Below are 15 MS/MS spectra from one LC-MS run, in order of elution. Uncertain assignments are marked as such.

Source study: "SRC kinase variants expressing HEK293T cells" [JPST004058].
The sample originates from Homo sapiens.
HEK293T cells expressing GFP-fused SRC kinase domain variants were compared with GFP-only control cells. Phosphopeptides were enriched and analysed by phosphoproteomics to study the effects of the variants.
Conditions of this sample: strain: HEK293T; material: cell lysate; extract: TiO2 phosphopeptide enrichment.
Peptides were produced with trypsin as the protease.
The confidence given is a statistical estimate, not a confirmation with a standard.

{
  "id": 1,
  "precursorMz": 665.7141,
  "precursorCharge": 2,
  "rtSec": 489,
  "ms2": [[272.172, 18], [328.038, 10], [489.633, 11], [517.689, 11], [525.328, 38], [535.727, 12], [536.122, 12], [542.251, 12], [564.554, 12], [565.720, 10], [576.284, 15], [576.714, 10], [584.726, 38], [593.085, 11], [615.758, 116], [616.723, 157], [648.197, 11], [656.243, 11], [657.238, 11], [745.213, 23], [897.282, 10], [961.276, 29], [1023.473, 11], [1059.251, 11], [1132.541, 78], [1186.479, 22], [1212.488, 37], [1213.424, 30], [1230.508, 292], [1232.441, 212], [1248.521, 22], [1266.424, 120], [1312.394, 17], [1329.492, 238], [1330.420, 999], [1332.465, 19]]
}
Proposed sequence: RDY[Phospho]DDM[Oxidation]S[Phospho]PR
How sure: probable
Calculated monoisotopic mass: 1329.4098 Da
Precursor neutral mass: 1329.414 Da
Fragment matches: 272.172: y2, 616.723: prec-H3PO4²⁺, 745.213: b5, 961.276: b7-H3PO4, 1059.251: b7, 1330.420: prec

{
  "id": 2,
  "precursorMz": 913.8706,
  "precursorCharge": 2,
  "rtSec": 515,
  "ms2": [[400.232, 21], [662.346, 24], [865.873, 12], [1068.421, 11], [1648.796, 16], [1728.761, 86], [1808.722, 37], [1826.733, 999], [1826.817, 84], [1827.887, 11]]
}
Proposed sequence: KRDS[Phospho]DAGSST[Phospho]PTTSTR
How sure: outside chance
Next best: KRDSDAGS[Phospho]ST[Phospho]PTTSTR (outside chance); KRDSDAGSS[Phospho]T[Phospho]PTTSTR (outside chance); KRDS[Phospho]DAGS[Phospho]STPTTSTR (outside chance)
Precursor neutral mass: 1825.727 Da
Fragment matches, taking the likeliest candidate: 400.232: b3, 662.346: y6, 1826.733: prec

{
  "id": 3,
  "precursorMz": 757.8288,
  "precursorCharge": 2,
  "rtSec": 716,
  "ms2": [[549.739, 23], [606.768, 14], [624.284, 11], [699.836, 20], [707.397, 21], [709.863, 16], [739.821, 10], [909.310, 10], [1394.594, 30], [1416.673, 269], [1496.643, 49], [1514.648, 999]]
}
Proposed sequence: SSQHGGS[Phospho]STSLASTK
How sure: outside chance
Next best: SSQHGGSS[Phospho]TSLASTK (outside chance)
Precursor neutral mass: 1513.643 Da
Fragment matches, taking the likeliest candidate: 606.768: y12²⁺, 707.397: y7, 909.310: b9, 1514.648: prec

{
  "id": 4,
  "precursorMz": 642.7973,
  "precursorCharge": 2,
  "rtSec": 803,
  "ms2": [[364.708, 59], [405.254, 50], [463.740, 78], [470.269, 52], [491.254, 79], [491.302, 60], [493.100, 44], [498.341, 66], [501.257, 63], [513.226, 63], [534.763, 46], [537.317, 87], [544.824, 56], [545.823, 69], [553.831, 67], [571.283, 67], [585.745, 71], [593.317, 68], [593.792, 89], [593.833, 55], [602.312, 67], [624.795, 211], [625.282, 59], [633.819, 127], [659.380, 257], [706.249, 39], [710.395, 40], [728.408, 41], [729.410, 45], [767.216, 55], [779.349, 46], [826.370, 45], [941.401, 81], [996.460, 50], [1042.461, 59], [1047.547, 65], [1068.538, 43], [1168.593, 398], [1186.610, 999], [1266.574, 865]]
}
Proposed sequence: ELTDS[Phospho]PATSKR
How sure: probable
Calculated monoisotopic mass: 1283.5759 Da
Precursor neutral mass: 1283.580 Da
Fragment matches: 364.708: y7-H3PO4²⁺, 491.302: y4, 513.226: y9-NH3²⁺, 593.792: prec-H3PO4²⁺, 625.282: b6-H3PO4, 659.380: y6, 728.408: y7-H3PO4, 826.370: y7, 941.401: y8, 1042.461: y9

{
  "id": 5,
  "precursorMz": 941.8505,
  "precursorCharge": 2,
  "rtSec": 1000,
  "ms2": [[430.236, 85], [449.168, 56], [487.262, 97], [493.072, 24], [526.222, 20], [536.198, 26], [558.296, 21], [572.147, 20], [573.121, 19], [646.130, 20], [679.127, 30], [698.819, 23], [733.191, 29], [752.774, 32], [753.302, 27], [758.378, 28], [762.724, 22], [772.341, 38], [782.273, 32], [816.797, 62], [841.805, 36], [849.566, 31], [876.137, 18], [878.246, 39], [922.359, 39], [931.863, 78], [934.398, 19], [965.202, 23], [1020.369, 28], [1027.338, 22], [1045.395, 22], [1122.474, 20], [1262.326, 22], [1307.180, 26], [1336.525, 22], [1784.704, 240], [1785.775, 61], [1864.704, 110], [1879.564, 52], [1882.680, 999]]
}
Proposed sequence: SYES[Phospho]SEDC[Carbamidomethyl]SEAAGSPAR
How sure: favoured
Next best: S[Phospho]YESSEDC[Carbamidomethyl]SEAAGSPAR (outside chance); SYESS[Phospho]EDC[Carbamidomethyl]SEAAGSPAR (outside chance)
Precursor neutral mass: 1881.686 Da
Fragment matches, taking the likeliest candidate: 430.236: y4, 449.168: b4-H3PO4, 487.262: y5, 536.198: b5-H3PO4, 558.296: y6, 758.378: y8, 816.797: y15²⁺, 878.246: b7, 1027.338: b9-H3PO4, 1336.525: y13, 1882.680: prec

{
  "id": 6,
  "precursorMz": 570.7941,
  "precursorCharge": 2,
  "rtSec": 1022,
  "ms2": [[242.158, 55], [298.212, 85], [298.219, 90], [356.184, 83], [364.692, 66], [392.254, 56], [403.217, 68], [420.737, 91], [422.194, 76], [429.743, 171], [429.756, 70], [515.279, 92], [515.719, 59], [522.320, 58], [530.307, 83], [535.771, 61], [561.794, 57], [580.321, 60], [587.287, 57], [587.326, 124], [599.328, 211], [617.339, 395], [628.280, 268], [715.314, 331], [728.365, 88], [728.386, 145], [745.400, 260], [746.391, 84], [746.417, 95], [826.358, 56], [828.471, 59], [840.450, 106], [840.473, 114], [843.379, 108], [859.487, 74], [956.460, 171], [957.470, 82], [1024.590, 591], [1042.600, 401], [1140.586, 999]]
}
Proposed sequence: ALLQSSAS[Phospho]RK
How sure: favoured
Next best: ALLQSS[Phospho]ASRK (outside chance)
Precursor neutral mass: 1139.574 Da
Fragment matches, taking the likeliest candidate: 298.212: b3, 422.194: y7²⁺, 429.743: y8-H3PO4²⁺, 530.307: y5-H3PO4, 561.794: prec-H2O²⁺, 617.339: y6-H3PO4, 628.280: y5, 715.314: y6, 745.400: y7-H3PO4, 826.358: y7-NH3, 843.379: y7, 956.460: y8, 957.470: y8 13C, 1140.586: prec

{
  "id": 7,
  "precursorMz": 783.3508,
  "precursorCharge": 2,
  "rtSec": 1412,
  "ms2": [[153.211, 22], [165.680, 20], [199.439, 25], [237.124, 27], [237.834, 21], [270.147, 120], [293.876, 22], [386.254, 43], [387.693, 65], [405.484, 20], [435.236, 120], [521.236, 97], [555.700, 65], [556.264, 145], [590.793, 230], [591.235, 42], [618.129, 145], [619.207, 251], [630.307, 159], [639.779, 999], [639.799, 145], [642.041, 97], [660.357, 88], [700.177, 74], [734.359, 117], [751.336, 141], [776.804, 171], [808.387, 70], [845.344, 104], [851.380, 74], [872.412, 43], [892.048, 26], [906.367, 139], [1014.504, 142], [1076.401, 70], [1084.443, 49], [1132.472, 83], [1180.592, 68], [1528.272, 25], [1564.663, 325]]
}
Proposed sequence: TSVPS[Phospho]PEQPQPYR
How sure: probable
Calculated monoisotopic mass: 1564.6923 Da
Precursor neutral mass: 1564.687 Da
Fragment matches: 270.147: b3-H2O, 435.236: y3, 590.793: y10-H3PO4²⁺, 639.779: y10²⁺, 660.357: y5, 734.359: prec-H3PO4²⁺, 808.387: b8-H3PO4, 906.367: b8, 1014.504: y8, 1180.592: y10-H3PO4

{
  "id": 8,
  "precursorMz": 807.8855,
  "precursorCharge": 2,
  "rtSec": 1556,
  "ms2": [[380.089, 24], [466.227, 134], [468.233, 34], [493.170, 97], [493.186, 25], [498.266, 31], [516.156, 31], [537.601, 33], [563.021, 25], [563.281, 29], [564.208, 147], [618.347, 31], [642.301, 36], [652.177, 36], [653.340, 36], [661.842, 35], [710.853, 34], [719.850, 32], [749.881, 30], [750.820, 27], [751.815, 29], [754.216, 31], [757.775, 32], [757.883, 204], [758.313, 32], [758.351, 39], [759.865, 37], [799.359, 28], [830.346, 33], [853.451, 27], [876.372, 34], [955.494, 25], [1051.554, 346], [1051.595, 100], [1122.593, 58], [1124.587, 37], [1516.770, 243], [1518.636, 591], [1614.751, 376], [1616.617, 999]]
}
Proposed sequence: S[Phospho]PDLAPTPAPQSTPR
How sure: probable
Calculated monoisotopic mass: 1613.7451 Da
Precursor neutral mass: 1613.756 Da
Fragment matches: 380.089: b3, 466.227: b5-H3PO4, 493.170: b4, 563.281: b6-H3PO4, 564.208: b5, 618.347: y12²⁺, 853.451: y8, 1051.554: y10, 1122.593: y11, 1614.751: prec

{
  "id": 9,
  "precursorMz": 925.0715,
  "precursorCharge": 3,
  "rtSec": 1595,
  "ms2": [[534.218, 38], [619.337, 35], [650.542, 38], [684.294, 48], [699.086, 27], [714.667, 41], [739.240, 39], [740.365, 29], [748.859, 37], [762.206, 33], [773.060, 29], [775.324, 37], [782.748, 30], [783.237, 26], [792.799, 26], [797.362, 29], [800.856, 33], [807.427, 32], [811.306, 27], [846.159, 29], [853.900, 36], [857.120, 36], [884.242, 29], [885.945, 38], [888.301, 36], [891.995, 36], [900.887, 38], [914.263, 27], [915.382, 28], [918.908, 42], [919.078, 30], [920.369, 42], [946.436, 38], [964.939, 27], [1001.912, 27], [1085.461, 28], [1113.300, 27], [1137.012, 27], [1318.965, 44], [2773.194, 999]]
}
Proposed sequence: QTSNRS[Phospho]EPSGEINIDSSGETVGSGER
How sure: outside chance
Next best: QTS[Phospho]NRSEPSGEINIDSSGETVGSGER (outside chance); QT[Phospho]SNRSEPSGEINIDSSGETVGSGER (outside chance); QTSNRSEPS[Phospho]GEINIDSSGETVGSGER (outside chance)
Precursor neutral mass: 2772.193 Da
Fragment matches, taking the likeliest candidate: 534.218: b9²⁺, 797.362: b14²⁺, 853.900: y17²⁺, 919.078: prec-H2O³⁺, 1085.461: b20²⁺, 2773.194: prec

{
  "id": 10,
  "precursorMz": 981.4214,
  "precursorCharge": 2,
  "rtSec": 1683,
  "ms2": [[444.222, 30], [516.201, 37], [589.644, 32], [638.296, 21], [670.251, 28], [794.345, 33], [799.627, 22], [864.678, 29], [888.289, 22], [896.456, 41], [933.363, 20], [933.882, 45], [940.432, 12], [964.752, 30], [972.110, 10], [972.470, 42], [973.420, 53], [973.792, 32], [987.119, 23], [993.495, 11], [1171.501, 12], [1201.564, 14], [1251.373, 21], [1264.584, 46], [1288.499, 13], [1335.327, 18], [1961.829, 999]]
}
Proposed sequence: EASRSS[Phospho]PVEFEC[Carbamidomethyl]INEK
How sure: uncertain
Next best: EASRS[Phospho]SPVEFEC[Carbamidomethyl]INEK (outside chance)
Precursor neutral mass: 1960.828 Da
Fragment matches, taking the likeliest candidate: 444.222: b4, 1201.564: b11-H3PO4, 1264.584: y10, 1961.829: prec

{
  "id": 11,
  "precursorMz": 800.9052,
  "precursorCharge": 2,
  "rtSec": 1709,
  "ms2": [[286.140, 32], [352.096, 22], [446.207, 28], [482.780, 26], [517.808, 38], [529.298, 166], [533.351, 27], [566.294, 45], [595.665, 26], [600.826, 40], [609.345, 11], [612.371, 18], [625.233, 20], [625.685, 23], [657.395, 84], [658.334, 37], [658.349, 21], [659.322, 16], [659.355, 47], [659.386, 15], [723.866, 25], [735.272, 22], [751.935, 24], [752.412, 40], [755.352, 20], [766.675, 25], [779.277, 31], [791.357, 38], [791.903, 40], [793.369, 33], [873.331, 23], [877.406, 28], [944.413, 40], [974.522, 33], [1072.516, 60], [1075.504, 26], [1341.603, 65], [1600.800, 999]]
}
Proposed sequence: GVEPSPS[Phospho]PIKPGDIK
How sure: probable
Calculated monoisotopic mass: 1599.7909 Da
Precursor neutral mass: 1599.796 Da
Fragment matches: 286.140: b3, 529.298: y5, 566.294: y10²⁺, 609.345: y12-H3PO4²⁺, 657.395: y6, 658.334: y12²⁺, 791.903: prec-H2O²⁺, 944.413: b9, 974.522: b10-H3PO4, 1072.516: b10, 1341.603: b13, 1600.800: prec

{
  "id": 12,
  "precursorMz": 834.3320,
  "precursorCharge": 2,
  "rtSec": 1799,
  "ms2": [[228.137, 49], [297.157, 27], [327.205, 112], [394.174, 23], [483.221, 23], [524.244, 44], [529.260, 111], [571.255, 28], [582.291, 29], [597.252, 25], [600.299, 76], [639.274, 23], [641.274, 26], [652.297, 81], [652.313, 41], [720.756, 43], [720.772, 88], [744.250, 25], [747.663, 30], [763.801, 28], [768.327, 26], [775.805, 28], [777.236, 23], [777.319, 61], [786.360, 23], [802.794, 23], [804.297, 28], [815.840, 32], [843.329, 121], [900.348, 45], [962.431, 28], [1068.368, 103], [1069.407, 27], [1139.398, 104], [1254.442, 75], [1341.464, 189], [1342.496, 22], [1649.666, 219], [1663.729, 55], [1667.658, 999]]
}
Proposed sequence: GGLVSDAY[Phospho]GEDDFSR
How sure: secure
Calculated monoisotopic mass: 1666.6512 Da
Precursor neutral mass: 1666.649 Da
Fragment matches: 228.137: b3, 327.205: b4, 524.244: y4, 529.260: b6, 582.291: b7-H2O, 600.299: b7, 639.274: y5, 720.772: y12²⁺, 768.327: y6, 777.319: y13²⁺, 843.329: b8, 900.348: b9, 1068.368: y8, 1139.398: y9, 1254.442: y10, 1341.464: y11, 1667.658: prec

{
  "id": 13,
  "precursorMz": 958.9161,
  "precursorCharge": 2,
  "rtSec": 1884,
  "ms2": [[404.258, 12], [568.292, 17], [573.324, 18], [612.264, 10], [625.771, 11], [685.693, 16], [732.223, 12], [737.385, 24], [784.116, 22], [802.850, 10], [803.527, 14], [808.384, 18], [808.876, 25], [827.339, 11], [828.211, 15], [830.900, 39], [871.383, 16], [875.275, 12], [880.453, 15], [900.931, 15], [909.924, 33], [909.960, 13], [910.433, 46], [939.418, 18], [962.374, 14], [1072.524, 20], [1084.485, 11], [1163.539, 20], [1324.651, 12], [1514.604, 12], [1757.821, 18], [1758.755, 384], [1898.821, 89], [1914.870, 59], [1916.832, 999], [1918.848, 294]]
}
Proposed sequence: GTPGPDSSGSLGS[Phospho]GEFTGVK
How sure: outside chance
Next best: GTPGPDSSGS[Phospho]LGSGEFTGVK (outside chance); GTPGPDSS[Phospho]GSLGSGEFTGVK (outside chance)
Precursor neutral mass: 1915.818 Da
Fragment matches, taking the likeliest candidate: 612.264: b7, 737.385: y7, 802.850: y16²⁺, 830.900: y18-H3PO4²⁺, 871.383: y18-NH3²⁺, 909.924: prec-H3PO4²⁺, 910.433: prec-H3PO4²⁺ 13C, 1758.755: y18, 1916.832: prec

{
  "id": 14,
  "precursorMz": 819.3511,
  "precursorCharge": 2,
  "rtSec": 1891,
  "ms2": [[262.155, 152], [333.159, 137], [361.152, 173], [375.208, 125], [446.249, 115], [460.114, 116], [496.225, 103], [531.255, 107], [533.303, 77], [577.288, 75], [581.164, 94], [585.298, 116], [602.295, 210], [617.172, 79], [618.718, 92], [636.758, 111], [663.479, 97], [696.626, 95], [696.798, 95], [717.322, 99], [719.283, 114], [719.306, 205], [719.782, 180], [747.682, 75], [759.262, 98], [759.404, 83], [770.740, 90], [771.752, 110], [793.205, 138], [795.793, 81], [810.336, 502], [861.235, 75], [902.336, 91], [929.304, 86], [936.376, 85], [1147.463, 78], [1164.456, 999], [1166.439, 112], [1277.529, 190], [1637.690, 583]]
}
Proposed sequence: SLC[Carbamidomethyl]IGATY[Phospho]DVTDSR
How sure: probable
Next best: SLC[Carbamidomethyl]IGAT[Phospho]YDVTDSR (outside chance)
Calculated monoisotopic mass: 1636.6804 Da
Precursor neutral mass: 1636.688 Da
Fragment matches, taking the likeliest candidate: 262.155: y2, 333.159: a3, 361.152: b3, 531.255: b5, 577.288: y5, 602.295: b6, 719.283: y12²⁺, 719.782: y12²⁺ 13C, 810.336: prec-H2O²⁺, 1164.456: y10, 1277.529: y11

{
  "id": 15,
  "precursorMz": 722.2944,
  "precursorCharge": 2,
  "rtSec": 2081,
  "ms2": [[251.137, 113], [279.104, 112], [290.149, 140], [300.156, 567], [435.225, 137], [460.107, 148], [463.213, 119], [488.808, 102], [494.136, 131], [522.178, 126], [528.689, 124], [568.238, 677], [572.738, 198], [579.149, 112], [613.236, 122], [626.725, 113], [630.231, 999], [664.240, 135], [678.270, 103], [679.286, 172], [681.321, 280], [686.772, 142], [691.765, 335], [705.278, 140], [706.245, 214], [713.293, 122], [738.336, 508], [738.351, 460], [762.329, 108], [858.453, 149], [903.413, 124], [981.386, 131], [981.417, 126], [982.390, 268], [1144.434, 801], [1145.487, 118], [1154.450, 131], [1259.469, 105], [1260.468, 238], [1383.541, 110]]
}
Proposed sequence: ALDYY[Phospho]GLYDDR
How sure: secure
Calculated monoisotopic mass: 1442.5755 Da
Precursor neutral mass: 1442.574 Da
Fragment matches: 290.149: y2, 300.156: b3, 435.225: a4, 463.213: b4, 568.238: y4, 579.149: internal DYY[Phospho]G, 630.231: y9²⁺, 678.270: y10-NH3²⁺, 681.321: y5, 686.772: y10²⁺, 706.245: b5, 713.293: prec-H2O²⁺, 738.336: y6, 981.386: y7, 1144.434: y8, 1154.450: b9, 1259.469: y9